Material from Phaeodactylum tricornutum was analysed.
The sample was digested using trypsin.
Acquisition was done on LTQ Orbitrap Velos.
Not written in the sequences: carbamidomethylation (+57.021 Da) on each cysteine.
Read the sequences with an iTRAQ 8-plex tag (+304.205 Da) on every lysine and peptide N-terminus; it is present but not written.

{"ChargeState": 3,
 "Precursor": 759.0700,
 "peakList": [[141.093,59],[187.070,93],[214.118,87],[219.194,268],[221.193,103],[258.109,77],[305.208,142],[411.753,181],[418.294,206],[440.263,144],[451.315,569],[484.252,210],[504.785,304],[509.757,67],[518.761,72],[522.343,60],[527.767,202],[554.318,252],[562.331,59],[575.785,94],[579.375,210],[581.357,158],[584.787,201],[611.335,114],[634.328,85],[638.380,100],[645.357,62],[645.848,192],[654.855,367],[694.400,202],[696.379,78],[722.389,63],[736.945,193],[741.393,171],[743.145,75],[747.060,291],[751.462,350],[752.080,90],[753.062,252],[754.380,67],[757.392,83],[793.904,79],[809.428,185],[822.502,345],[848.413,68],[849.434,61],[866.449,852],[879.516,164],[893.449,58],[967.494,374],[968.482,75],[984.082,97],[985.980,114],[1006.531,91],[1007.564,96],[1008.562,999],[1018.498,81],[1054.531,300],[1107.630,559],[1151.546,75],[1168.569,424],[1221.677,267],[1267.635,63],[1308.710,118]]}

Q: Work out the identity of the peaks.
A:
- y1, 451.315
- y2, 579.375
- y3, 694.400
- y4, 809.428
- y5, 866.449
- y6, 967.494
- y6++, 484.252
- y7, 1054.531
- y7++, 527.767
- y8, 1168.569
- y8++, 584.787
- y9, 1267.635
- y9++, 634.328
- b1, 418.294
- b2, 581.357
- b3, 638.380
- b4, 751.462
- b5, 822.502
- b6, 879.516
- b7, 1008.562
- b8, 1107.630
- b9, 1221.677
- b10, 1308.710
- y7-H2O++, 518.761
- y8-NH3, 1151.546
- y8-H2O++, 575.785
- p-H2O+++, 753.062
- int GE, 187.070
- int VN, 214.118
- int AGE, 258.109

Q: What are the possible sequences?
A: LYGLAGEVNSTGDDQK - very high

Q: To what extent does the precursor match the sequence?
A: -3.1 ppm, based on a calculated m/z of 759.0724.

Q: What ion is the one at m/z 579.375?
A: The ion y2 gives the peak at m/z 579.375; it corresponds to the last 2 residues (QK), charge 1+.

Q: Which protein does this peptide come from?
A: fructose-bisphosphatase (PTTT1_LOCUS35814, A0A8J9X667), residues 44 to 59.